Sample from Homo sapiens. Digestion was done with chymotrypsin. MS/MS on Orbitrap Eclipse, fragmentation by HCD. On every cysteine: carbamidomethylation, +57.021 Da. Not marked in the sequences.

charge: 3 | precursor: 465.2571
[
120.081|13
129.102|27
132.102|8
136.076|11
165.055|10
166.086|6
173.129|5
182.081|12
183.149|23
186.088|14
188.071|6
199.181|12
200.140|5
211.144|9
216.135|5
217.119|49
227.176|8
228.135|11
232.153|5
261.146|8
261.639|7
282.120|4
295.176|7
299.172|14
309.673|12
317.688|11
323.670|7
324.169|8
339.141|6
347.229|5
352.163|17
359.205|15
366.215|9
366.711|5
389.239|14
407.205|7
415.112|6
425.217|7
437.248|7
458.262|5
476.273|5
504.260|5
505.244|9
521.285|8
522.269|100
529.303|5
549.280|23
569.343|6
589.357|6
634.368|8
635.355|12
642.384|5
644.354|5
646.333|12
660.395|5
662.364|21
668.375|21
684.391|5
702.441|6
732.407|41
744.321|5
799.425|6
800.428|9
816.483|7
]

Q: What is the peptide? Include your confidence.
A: {"GSHGPLLPLPSRY": 0.99}

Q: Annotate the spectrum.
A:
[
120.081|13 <?>
129.102|27 <?>
132.102|8 <?>
136.076|11 <imm Y>
165.055|10 <?>
166.086|6 <?>
173.129|5 <?>
182.081|12 <y(1)>
183.149|23 <?>
186.088|14 <?>
188.071|6 <?>
199.181|12 <?>
200.140|5 <?>
211.144|9 <?>
216.135|5 <?>
217.119|49 <?>
227.176|8 <?>
228.135|11 <?>
232.153|5 <?>
261.146|8 <?>
261.639|7 <y(4) 2+>
282.120|4 <b(3)>
295.176|7 <?>
299.172|14 <?>
309.673|12 <?>
317.688|11 <?>
323.670|7 <?>
324.169|8 <?>
339.141|6 <b(4)>
347.229|5 <?>
352.163|17 <?>
359.205|15 <?>
366.215|9 <?>
366.711|5 <y(6) 2+>
389.239|14 <?>
407.205|7 <y(3)-H2O>
415.112|6 <?>
425.217|7 <y(3)>
437.248|7 <?>
458.262|5 <?>
476.273|5 <b(10)-H2O 2+>
504.260|5 <y(4)-H2O>
505.244|9 <y(4)-NH3>
521.285|8 <a(6)>
522.269|100 <y(4)>
529.303|5 <?>
549.280|23 <b(6)>
569.343|6 <?>
589.357|6 <?>
634.368|8 <a(7)>
635.355|12 <y(5)>
642.384|5 <?>
644.354|5 <b(7)-H2O>
646.333|12 <?>
660.395|5 <?>
662.364|21 <b(7)>
668.375|21 <?>
684.391|5 <?>
702.441|6 <?>
732.407|41 <y(6)>
744.321|5 <?>
799.425|6 <?>
800.428|9 <?>
816.483|7 <?>
]